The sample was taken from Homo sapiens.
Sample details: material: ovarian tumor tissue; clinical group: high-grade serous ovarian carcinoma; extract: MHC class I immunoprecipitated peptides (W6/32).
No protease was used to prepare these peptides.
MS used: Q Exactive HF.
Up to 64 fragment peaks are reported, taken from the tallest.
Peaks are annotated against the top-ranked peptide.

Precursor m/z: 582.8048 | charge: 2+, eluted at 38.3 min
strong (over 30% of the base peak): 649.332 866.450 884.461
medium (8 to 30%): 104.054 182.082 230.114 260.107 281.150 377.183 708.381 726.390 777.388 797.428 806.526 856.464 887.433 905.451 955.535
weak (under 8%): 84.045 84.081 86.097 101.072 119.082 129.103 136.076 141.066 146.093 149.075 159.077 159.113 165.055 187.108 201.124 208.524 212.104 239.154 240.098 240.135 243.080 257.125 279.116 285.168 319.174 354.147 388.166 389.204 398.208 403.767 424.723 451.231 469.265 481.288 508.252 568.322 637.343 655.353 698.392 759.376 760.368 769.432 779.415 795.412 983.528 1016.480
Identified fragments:
101.072 a2
136.076 Y immonium
141.066 internal SA-H2O
159.077 internal SA
159.113 internal VS-CO
182.082 y1
187.108 internal VS
212.104 internal SAA-H2O
230.114 internal SAA
281.150 y2
285.168 b3
319.174 b7-H2O 2+
481.288 b5
568.322 b6
637.343 b7-H2O
655.353 b7
698.392 a8
708.381 b8-H2O
726.390 b8
769.432 a9
779.415 b9-H2O
797.428 b9
856.464 a10
866.450 b10-H2O
884.461 b10
955.535 a11
983.528 b11
Assignment: GARPVSSAASVY (confidence 99%)
Calculated mass: 1163.5935 Da
Taxon: Homo sapiens
Neutral mass: 1163.595 Da
Order not fixed by the main ion series: G1-R3, P4-V5
Another precursor seems to contribute: MQQQPTREF (2+), giving b2 260.107, b3 388.166, y3 451.231, y5 649.332, y6 777.388, y7 905.451